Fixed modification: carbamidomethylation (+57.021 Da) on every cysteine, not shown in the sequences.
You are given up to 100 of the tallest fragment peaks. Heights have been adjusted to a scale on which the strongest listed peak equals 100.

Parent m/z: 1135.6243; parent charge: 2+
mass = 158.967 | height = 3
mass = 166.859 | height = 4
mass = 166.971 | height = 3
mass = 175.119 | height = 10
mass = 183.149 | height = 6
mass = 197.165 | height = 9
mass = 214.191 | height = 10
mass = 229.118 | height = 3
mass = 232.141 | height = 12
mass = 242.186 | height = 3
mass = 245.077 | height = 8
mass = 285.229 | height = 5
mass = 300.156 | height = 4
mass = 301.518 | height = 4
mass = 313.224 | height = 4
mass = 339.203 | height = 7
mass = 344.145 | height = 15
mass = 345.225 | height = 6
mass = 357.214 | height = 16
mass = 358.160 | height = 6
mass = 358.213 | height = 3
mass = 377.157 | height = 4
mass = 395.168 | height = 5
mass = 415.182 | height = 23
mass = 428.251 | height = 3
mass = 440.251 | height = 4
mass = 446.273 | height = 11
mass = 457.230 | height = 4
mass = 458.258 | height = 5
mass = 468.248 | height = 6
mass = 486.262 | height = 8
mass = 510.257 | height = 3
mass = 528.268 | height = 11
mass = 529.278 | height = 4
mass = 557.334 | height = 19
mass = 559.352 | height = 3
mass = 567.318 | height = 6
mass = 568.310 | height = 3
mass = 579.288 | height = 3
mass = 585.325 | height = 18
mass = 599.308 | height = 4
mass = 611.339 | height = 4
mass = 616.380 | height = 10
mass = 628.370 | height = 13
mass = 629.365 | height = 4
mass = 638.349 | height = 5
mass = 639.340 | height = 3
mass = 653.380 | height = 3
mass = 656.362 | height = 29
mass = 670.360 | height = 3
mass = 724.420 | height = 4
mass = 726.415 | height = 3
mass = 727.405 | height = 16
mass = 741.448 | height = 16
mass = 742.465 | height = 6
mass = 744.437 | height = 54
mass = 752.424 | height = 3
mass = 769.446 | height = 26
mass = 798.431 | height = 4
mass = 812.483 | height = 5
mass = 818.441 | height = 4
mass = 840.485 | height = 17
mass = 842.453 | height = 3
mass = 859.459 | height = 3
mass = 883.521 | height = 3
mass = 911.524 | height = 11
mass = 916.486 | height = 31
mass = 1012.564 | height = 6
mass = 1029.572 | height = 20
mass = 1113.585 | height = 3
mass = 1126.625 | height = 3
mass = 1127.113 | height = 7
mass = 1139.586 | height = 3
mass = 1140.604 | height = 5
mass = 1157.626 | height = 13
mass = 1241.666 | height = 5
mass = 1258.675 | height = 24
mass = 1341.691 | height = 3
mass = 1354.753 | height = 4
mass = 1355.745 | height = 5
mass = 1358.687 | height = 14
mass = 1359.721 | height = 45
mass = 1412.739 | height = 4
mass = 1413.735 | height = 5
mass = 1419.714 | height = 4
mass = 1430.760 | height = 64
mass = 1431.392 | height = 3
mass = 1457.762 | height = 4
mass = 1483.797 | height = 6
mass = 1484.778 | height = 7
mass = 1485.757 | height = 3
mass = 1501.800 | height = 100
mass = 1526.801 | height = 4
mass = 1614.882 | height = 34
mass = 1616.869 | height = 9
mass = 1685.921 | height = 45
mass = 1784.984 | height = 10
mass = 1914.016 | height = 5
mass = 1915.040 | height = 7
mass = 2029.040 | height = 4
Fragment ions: 175.119 = y1 +R, 232.141 = y2 +G, 345.225 = y3 +L, 446.273 = y4 +T, 559.352 = y5 +L, 616.380 = y6 +G, 744.437 = y7 +Q, 859.459 = y8 +D, 916.486 = y9 +G, 1029.572 = y10 +I, 1157.626 = y11 +Q, 1258.675 = y12 +T, 1359.721 = y13 +T, 1430.760 = y14 +A, 1501.800 = y15 +A, 1614.882 = y16 +I, 1685.921 = y17 +A, 1784.984 = y18 +V, 1914.016 = y19 +E, 2029.040 = y20 +D, 242.186 = b2 +KI, 357.214 = b3 +D, 486.262 = b4 +E, 585.325 = b5 +V, 656.362 = b6 +A, 769.446 = b7 +I, 840.485 = b8 +A, 911.524 = b9 +A, 1012.564 = b10 +T, 1241.666 = b12 +TQ, 1354.753 = b13 +I, 1526.801 = b15 +GD, 727.405 = y7-NH3, 1140.604 = y11-NH3, 1412.739 = y14-H2O, 1413.735 = y14-NH3, 1483.797 = y15-H2O, 1484.778 = y15-NH3, 339.203 = b3-H2O, 468.248 = b4-H2O, 567.318 = b5-H2O, 638.349 = b6-H2O, 639.340 = b6-NH3, 752.424 = b7-NH3, 214.191 = a2, 458.258 = a4, 628.370 = a6, 741.448 = a7, 812.483 = a8, 883.521 = a9, 1126.625 = precursor-H2O++, 1127.113 = precursor-NH3++, 229.118 = internal ID, 245.077 = internal DE, 300.156 = internal EVA, 344.145 = internal DEV, 358.160 = internal IDE, 415.182 = internal DEVA, 457.230 = internal IDEV, 1355.745 = b13 13C
Best hit: KIDEVAIAATTQIGDQGLTLGR (99%)
Modifications: none | Elemental formula: C97H168N28O34 | Theoretical neutral mass: 2269.2278 Da | Precursor mass error: +2.8 ppm | Intensity explained: 82% | Protein: Acetyl-CoA C-acyltransferase (OGH68_29140, A0ABY6IDP4) | Protein positions: 54-75 | Species: Streptomyces peucetius | Measured neutral mass: 2269.234 Da | Order not shown by the fragments: K1-I2

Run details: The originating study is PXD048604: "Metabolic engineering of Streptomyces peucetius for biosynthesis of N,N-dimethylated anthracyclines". The biological material was derived from Streptomyces peucetius subsp. caesius. Proteins were subjected to digestion with trypsin. Instrument: Q Exactive HF (fragmentation by HCD).